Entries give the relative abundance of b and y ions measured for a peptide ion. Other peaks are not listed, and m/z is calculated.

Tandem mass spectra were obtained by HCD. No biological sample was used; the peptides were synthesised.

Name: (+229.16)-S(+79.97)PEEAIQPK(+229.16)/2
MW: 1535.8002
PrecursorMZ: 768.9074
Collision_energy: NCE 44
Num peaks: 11
376.276 26 y1
397.169 24 b1
473.328 100 y2
601.387 7 y3
623.264 2 b3
714.471 3 y4
752.307 4 b4
785.508 3 y5
823.344 3 b5
914.551 2 y6
1140.646 2 y8

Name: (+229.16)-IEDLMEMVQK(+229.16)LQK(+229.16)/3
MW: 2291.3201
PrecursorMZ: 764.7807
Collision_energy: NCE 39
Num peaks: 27
343.254 52 b1
376.276 61 y1
472.297 30 b2
487.842 21 y4^2
504.334 52 y2
551.871 30 y5^2
587.324 100 b3
601.405 21 y6^2
617.418 45 y3
666.926 27 y7^2
700.408 27 b4
731.447 12 y8^2
796.967 15 y9^2
831.448 18 b5
838.462 27 b10^2
853.509 30 y10^2
895.004 9 b11^2
911.023 12 y11^2
959.033 12 b12^2
960.491 30 b6
974.676 9 y4
975.544 21 y12^2
1091.531 15 b7
1102.735 12 y5
1190.600 9 b8
1201.803 3 y6
1318.658 3 b9

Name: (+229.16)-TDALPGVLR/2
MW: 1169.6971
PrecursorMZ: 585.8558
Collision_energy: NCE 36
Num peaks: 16
175.119 72 y1
271.176 22 y5^2
288.203 7 y2
331.218 13 b1
444.293 1 y4
446.245 65 b2
517.282 48 b3
541.346 36 y5
630.366 100 b4
654.430 10 y6
725.467 87 y7
727.419 3 b5
784.440 53 b6
840.494 24 y8
883.509 43 b7
996.593 20 b8

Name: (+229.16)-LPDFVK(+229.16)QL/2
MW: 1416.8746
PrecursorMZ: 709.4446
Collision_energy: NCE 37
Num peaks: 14
260.160 1 y2
343.254 100 b1
440.307 2 b2
538.321 4 y7^2
555.334 31 b3
579.868 12 b6^2
617.418 25 y3
643.897 11 b7^2
702.402 8 b4
716.487 8 y4
801.471 8 b5
863.555 26 y5
978.582 5 y6
1075.635 79 y7

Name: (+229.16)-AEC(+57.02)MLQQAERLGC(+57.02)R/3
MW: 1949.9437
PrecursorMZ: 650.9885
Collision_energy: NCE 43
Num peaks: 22
175.119 65 y1
301.207 31 b1
331.182 17 y5^2
335.150 8 y2
392.171 29 y3
395.703 2 y6^2
430.250 63 b2
495.251 3 y8^2
505.255 28 y4
559.280 3 y9^2
590.281 100 b3
615.822 3 y10^2
661.356 1 y5
681.342 4 y11^2
721.321 54 b4
723.855 2 b10^2
761.358 8 y12^2
825.879 4 y13^2
834.405 17 b5
888.923 3 b13^2
962.464 6 b6
1090.522 2 b7

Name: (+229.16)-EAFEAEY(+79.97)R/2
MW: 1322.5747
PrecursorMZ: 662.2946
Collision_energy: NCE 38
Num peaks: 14
175.119 55 y1
359.213 54 b1
418.149 100 y2
430.250 36 b2
547.191 4 y3
577.318 30 b3
618.228 37 y4
706.361 57 b4
747.271 5 y5
777.398 34 b5
894.339 12 y6
906.441 43 b6
965.376 28 y7
1149.470 13 b7

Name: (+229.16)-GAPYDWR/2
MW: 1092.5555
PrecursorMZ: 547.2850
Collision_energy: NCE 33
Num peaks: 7
175.119 5 y1
287.192 2 b1
358.229 11 b2
361.198 100 y2
618.345 3 b4
733.372 62 b5
736.341 1 y5

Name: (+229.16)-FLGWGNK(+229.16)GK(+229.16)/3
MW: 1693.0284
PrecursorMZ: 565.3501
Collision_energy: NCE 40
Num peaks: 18
376.276 19 y1
377.239 100 b1
395.781 9 y3^2
433.297 55 y2
452.803 7 y4^2
481.313 26 y5^2
490.323 39 b2
547.344 45 b3
574.353 19 y6^2
602.864 51 y7^2
631.377 5 b7^2
659.406 44 y8^2
790.445 12 b5
904.488 9 b6
961.620 18 y5
1147.699 4 y6
1204.720 8 y7
1317.804 2 y8

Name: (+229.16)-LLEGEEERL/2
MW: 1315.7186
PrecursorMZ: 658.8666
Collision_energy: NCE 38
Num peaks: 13
132.102 19 y1
288.203 46 y2
343.254 100 b1
417.246 83 y3
456.338 44 b2
585.381 64 b3
642.402 36 b4
732.352 45 y6
771.445 63 b5
861.395 36 y7
900.488 57 b6
974.479 42 y8
1029.530 30 b7

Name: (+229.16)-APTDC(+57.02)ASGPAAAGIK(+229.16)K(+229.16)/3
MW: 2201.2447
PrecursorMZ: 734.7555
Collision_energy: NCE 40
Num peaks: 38
301.207 100 b1
367.270 5 y2^2
376.276 45 y1
398.260 5 b2
423.812 4 y3^2
452.323 18 y4^2
487.842 16 y5^2
499.308 12 b3
523.360 16 y6^2
558.879 4 y7^2
607.405 28 y8^2
614.335 76 b4
635.916 24 y9^2
679.432 19 y10^2
714.951 7 y11^2
733.534 33 y2
774.365 23 b5
794.966 15 y12^2
845.402 17 b6
846.618 8 y3
852.479 7 y13^2
903.003 5 y14^2
903.639 42 y4
913.995 4 b15^2
932.435 19 b7
951.530 24 y15^2
974.676 42 y5
989.456 42 b8
1045.713 24 y6
1086.509 2 b9
1116.750 14 y7
1157.546 8 b10
1213.803 20 y8
1228.583 8 b11
1270.825 17 y9
1299.620 5 b12
1356.641 6 b13
1428.894 3 y11

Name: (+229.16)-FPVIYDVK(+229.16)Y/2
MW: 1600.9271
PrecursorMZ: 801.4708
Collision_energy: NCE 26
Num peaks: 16
377.239 94 b1
474.291 2 b2
539.339 10 y2
573.360 9 b3
613.355 9 y8^2
638.407 42 y3
686.444 16 b4
710.934 27 b8^2
753.434 11 y4
849.507 6 b5
916.498 19 y5
964.534 38 b6
1029.582 13 y6
1063.603 4 b7
1128.650 3 y7
1225.703 100 y8

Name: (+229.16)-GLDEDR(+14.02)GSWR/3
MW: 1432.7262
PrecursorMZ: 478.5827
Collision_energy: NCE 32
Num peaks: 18
175.119 24 y1
287.192 4 b1
338.188 61 y5^2
361.198 3 y2
395.701 100 y6^2
400.276 8 b2
448.230 9 y3
460.223 94 y7^2
465.248 8 b6^2
493.759 3 b7^2
505.252 28 y4
515.303 62 b3
517.736 3 y8^2
537.275 18 b8^2
574.278 2 y9^2
630.315 21 b9^2
644.345 25 b4
759.372 16 b5

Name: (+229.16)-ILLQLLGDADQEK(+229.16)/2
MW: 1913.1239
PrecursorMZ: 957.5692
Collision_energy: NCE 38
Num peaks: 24
343.254 100 b1
376.276 50 y1
456.338 94 b2
505.318 16 y2
569.422 57 b3
633.377 49 y3
697.481 63 b4
748.404 10 y4
810.565 34 b5
819.441 27 y5
923.649 14 b6
934.468 6 y6
980.671 4 b7
991.489 30 y7
1095.698 11 b8
1104.573 20 y8
1166.735 2 b9
1217.657 12 y9
1281.762 8 b10
1345.716 6 y10
1409.820 1 b11
1458.800 7 y11
1538.863 2 b12
1571.884 5 y12